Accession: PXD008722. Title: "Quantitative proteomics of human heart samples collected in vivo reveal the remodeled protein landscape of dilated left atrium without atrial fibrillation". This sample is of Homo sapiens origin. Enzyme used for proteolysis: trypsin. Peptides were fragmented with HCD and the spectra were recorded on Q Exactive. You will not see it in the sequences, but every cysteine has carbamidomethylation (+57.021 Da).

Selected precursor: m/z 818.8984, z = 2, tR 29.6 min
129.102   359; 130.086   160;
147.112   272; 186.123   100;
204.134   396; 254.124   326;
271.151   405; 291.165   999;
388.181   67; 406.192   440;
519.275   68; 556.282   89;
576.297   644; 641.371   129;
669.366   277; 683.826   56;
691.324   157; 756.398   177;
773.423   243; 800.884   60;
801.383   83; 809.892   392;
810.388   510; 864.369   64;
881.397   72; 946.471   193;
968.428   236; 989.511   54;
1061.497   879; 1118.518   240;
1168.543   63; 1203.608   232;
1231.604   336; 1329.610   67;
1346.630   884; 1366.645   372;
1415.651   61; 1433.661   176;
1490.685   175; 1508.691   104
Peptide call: NRPTSISW[Trp->Kynurenin]DGLDSGK
Posterior probability: 0.90
Runners-up: none close
Formula: C68H109N21O26
Share of listed intensity explained: 95%
Backbone bonds with an ion: 12 of 14
Protein: Phosphatidylethanolamine-binding protein 1 (PEBP1, P30086)
Position in protein: 48-62
Taxon: Homo sapiens
Residues the ladder does not order: N1-R2, P3-T4
Marked peaks:
ion	m/z
y1	147.112
y2	204.134
y3	291.165
y4	406.192
y5	519.275
y6	576.297
y7	691.324
y8	881.397
y9	968.428
y11	1168.543
y13	1366.645
y13 2+	683.826
b2	271.151
b5	556.282
b6	669.366
b7	756.398
b8	946.471
b9	1061.497
b10	1118.518
b11	1231.604
b12	1346.630
b13	1433.661
b14	1490.685
y1-H2O	129.102
y1-NH3	130.086
y2-H2O	186.123
y4-H2O	388.181
y8-NH3	864.369
b2-NH3	254.124
b12-NH3	1329.610
b13-H2O	1415.651
a6	641.371
a11	1203.608
prec-H2O 2+	809.892
prec-NH3 2+	810.388